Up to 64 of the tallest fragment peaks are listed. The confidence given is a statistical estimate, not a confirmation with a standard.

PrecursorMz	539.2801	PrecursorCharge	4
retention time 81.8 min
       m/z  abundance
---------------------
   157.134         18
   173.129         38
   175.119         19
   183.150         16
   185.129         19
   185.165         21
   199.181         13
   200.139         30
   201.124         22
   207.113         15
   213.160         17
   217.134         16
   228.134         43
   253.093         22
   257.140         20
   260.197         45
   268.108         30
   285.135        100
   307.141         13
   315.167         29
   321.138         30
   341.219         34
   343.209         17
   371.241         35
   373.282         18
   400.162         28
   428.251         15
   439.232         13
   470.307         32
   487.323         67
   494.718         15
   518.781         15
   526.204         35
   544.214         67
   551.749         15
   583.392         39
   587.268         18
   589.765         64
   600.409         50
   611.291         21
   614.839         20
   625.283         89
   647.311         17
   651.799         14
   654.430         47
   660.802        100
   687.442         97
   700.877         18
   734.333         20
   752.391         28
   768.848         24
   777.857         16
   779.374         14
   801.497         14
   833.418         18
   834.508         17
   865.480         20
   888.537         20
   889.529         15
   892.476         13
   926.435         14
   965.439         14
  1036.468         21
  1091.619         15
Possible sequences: {"FHDGSPLTAHDAAFSLNILK": "very high"}
Chemical formula: C98H148N26O29
Precursor error: +0.3 ppm
Share of listed intensity explained: 65%
Measured neutral mass: 2153.091 Da
Assignments: internal SL-CO 173.129; internal LN-CO 200.139; internal SL 201.124; internal LN 228.134; internal HD 253.093; a(2) 257.140; y(2) 260.197; b(2) 285.135; internal SLN 315.167; b(6)^2 321.138; internal LNI 341.219; y(3) 373.282; b(3) 400.162; internal SLNI 428.251; y(4) 487.323; b(5)-H2O 526.204; b(5) 544.214; b(11)^2 589.765; y(5) 600.409; y(11)^2 614.839; b(12)^2 625.283; b(13)-H2O^2 651.799; b(13)^2 660.802; y(6) 687.442; y(13)^2 700.877; b(14)^2 734.333; b(15)-H2O^2 768.848; b(15)^2 777.857; y(7) 834.508; b(9) 926.435; y(10) 1091.619

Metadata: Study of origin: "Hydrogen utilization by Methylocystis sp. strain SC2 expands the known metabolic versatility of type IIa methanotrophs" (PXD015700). The sample was obtained from Methylocystis hydrogenophila. Sample conditions: strain: SC2; material: cells. The proteins underwent trypsin digestion. The instrument was Q Exactive.